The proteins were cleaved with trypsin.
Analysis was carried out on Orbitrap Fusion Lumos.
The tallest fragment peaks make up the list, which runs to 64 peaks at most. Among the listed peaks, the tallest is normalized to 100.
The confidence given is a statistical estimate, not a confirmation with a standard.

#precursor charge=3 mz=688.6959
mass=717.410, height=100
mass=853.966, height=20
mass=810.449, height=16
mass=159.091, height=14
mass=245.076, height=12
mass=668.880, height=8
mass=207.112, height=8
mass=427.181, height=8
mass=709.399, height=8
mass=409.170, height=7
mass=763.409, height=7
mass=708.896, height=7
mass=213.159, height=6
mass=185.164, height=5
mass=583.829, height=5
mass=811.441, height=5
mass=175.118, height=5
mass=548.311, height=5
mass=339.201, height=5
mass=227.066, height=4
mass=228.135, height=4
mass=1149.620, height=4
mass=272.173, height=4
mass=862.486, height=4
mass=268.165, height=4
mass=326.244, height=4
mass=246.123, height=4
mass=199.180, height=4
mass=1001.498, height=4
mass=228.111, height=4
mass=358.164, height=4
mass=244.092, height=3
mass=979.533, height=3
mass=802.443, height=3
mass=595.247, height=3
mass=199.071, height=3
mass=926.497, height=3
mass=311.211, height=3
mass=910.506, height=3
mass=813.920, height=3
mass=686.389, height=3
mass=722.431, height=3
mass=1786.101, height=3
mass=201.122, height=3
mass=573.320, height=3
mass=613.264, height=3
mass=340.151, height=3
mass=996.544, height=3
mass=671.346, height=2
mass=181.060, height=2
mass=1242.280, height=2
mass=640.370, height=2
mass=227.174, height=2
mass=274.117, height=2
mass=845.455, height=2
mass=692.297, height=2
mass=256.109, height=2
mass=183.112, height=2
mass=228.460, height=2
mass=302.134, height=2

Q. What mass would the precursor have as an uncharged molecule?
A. (m/z − 1.00728) × 3 = 2063.066 Da.

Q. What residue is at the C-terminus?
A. The residue is arginine (R).

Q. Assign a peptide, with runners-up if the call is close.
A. EDLSWPGLAVGNLFHRPR 0.99

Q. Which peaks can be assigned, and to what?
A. imm W (159.091); y1 (175.118); internal LS-H2O (183.112); internal LS (201.122); b2-H2O (227.066); internal NL (228.135); b2 (245.076); internal SW-CO (246.123); internal SW-H2O (256.109); internal PGL (268.165); y2 (272.173); internal SW (274.117); internal PGLA (339.201); b3-H2O (340.151); b3 (358.164); b4-H2O (427.181); y9^2 (548.311); y10^2 (583.829); b5-H2O (613.264); y11^2 (640.370); y12^2 (668.880); y13-NH3^2 (708.896); y13-NH3^2+i (709.399); y13^2 (717.410); y14^2 (810.449); y15-NH3^2 (845.455); y15^2 (853.966); y16^2 (910.506); y8-NH3 (979.533); y8 (996.544); y10-NH3 (1149.620)

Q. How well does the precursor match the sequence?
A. That is an error of -2.0 ppm, since the calculated m/z is 688.6973.